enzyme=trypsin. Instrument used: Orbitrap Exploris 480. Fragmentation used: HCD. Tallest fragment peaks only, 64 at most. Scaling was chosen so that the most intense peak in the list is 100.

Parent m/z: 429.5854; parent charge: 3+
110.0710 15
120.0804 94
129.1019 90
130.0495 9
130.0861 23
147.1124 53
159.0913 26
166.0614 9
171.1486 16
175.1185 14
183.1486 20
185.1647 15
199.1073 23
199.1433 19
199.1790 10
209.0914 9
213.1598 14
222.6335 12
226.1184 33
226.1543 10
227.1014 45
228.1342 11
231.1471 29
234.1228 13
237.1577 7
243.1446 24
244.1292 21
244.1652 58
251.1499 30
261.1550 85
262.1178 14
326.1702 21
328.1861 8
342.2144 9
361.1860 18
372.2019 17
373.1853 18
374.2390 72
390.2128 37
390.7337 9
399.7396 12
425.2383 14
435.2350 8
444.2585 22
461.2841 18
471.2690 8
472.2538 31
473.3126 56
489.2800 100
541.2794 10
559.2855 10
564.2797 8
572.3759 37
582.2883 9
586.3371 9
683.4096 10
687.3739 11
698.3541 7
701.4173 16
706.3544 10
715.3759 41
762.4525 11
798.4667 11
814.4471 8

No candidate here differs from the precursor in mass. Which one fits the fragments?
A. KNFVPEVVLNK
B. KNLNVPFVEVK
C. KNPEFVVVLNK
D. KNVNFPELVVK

KNFVPEVVLNK, candidate A. Matched b and y ions by option: 14 for A, 2 for B, 9 for C and 3 for D.

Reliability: very high
Matched peaks:
y1: 147.11
y2: 261.16
y3: 374.24
y4²⁺: 237.16
y5: 572.38
y6: 701.42
y7: 798.47
y7²⁺: 399.74
b2: 243.14
b3: 390.21
b4: 489.28
b5: 586.34
b6: 715.38
b7: 814.45
y1-H2O: 129.10
y1-NH3: 130.09
y2-NH3: 244.13
y6-H2O: 683.41
y7-H2O²⁺: 390.73
b2-NH3: 226.12
b3-H2O: 372.20
b3-NH3: 373.19
b4-H2O: 471.27
b4-NH3: 472.25
b6-NH3: 698.35
a4: 461.28
int VV-CO: 171.15
int VL-CO: 185.16
int PE-CO: 199.11
int VV: 199.14
int PE-H2O: 209.09
int VL: 213.16
int PE: 227.10
int LN: 228.13
int NF-CO: 234.12
int NF: 262.12
int VPE: 326.17
int EVV: 328.19
int NFV: 361.19
int VPEV: 425.24
Imm-F: 120.08